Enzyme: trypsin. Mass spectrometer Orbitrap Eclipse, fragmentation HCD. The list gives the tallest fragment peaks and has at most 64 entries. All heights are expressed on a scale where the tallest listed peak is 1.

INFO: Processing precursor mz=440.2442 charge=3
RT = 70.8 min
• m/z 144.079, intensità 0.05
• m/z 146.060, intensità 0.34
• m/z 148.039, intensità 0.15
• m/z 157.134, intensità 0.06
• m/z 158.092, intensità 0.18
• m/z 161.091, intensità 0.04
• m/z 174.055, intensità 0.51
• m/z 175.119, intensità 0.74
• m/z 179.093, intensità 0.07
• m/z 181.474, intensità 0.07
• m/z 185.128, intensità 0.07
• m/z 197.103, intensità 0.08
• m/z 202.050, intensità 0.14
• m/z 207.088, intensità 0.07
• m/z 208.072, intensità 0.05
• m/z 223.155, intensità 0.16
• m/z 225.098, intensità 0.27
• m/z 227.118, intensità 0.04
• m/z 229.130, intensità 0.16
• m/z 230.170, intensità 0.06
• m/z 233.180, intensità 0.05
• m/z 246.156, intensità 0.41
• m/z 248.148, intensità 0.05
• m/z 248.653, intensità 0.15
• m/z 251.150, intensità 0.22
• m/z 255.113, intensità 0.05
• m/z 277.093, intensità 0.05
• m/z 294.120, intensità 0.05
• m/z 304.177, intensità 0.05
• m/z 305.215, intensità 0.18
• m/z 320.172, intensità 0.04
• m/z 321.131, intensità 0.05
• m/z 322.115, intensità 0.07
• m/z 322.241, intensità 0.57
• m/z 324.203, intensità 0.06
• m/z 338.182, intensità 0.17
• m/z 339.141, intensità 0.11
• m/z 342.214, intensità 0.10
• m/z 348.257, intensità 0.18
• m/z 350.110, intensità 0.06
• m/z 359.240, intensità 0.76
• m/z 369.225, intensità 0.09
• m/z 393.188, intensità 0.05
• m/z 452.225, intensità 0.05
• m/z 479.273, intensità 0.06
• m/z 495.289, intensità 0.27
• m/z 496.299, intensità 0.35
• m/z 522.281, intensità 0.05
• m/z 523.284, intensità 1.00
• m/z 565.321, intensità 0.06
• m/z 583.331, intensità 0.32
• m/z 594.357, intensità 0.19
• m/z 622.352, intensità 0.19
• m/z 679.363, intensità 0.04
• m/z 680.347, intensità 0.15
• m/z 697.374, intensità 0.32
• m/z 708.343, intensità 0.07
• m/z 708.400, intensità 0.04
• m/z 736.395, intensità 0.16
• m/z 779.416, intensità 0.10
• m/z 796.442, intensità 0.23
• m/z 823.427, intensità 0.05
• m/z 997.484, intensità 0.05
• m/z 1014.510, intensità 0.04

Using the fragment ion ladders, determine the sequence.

The neutral mass is 1317.711 Da for the 3+ precursor at m/z 440.2442.

Take water plus a proton (19.018) as the start and read the y series from the C-terminus:
y1 175.119: +156.101 = R
y2 246.156: +71.037 = A
y3 359.240: +113.084 = L/I
y4 496.299: +137.059 = H
y5 583.331: +87.032 = S
y6 697.374: +114.043 = N
y7 796.442: +99.068 = V
Subtract the last y ion from the whole peptide (MH+): 522.28 = a gap (could be A + M(+15.99), or M + S, after taking off the terminal +304.21, in either order)

For the b series, read from the N-terminus and start from a proton (1.007):
b 523.284: +522.277 = a gap (could be A + M(+15.99), or M + S, after taking off the terminal +304.21, in either order)
b 622.352: +99.068 = V
b 736.395: +114.043 = N
b 823.427: +87.032 = S

Together the steps give [gap 522.277]VNSHLAR, with each open stretch written as its mass. Mass does not tell L from I, so L stands for either.

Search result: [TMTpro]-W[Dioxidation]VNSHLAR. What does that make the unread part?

522.277 = [TMTpro]-W[Dioxidation] (calculated 522.276)
Total: 1317.711 Da calculated, 1317.711 Da from the precursor.

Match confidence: 90%
Identified fragments: int(LA-CO) at 157.13 | y1-NH3 at 158.09 | y1 at 175.12 | int(LA) at 185.13 | int(SH-CO) at 197.10 | int(SH-H2O) at 207.09 | int(HL-CO) at 223.16 | int(SH) at 225.10 | y2-NH3 at 229.13 | y2 at 246.16 | y4++ at 248.65 | int(HL) at 251.15 | whole tag at 305.22 | int(SHL-H2O) at 320.17 | int(NSH-H2O) at 321.13 | int(SHL) at 338.18 | int(NSH) at 339.14 | y3-NH3 at 342.21 | y3 at 359.24 | int(NSHL) at 452.23 | y4-NH3 at 479.27 | a1 at 495.29 | y4 at 496.30 | b1 at 523.28 | y5-H2O at 565.32 | y5 at 583.33 | a2 at 594.36 | b2 at 622.35 | y6-H2O at 679.36 | y6-NH3 at 680.35 | y6 at 697.37 | a3 at 708.40 | b3 at 736.40 | y7-NH3 at 779.42 | y7 at 796.44 | b4 at 823.43